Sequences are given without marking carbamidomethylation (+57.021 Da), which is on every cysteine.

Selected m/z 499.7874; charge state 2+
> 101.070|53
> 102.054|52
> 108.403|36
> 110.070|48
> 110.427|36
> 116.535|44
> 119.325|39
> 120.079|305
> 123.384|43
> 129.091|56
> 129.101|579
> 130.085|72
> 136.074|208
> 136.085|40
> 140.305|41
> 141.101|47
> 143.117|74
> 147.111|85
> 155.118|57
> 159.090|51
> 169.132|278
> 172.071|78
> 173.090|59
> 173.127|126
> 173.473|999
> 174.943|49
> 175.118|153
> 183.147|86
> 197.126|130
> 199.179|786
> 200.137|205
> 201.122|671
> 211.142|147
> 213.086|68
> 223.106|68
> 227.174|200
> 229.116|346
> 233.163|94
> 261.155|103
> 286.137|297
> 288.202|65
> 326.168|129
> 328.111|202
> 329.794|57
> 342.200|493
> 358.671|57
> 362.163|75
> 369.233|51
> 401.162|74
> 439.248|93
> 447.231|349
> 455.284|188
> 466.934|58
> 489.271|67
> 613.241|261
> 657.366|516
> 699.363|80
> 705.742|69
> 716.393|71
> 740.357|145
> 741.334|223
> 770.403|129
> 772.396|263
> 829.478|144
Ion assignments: 147.111 = y1 | 261.155 = y2 | 447.231 = y3 | 657.366 = y5 | 772.396 = y6 | 227.174 = b2 | 342.200 = b3 | 439.248 = b4 | 129.101 = y1-H2O | 130.085 = y1-NH3 | 199.179 = a2 | 326.168 = int(LDP) | 159.090 = Imm-W
Likeliest peptide: LLDPIWNK (99%)
Modified residues: none
Formula: C48H75N11O12
Theoretical neutral mass: 997.5597 Da
Precursor mass error: +0.6 ppm
Explained intensity: 35%
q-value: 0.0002

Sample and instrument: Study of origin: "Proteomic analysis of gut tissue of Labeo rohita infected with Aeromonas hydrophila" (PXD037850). The sample material stems from Labeo rohita. Sample details: material: intestine tissue; treatment: vehicle (PBS injection); time: 48 hours post infection. The digesting enzyme was trypsin. Fragment spectra were generated by HCD and measured on Orbitrap Fusion.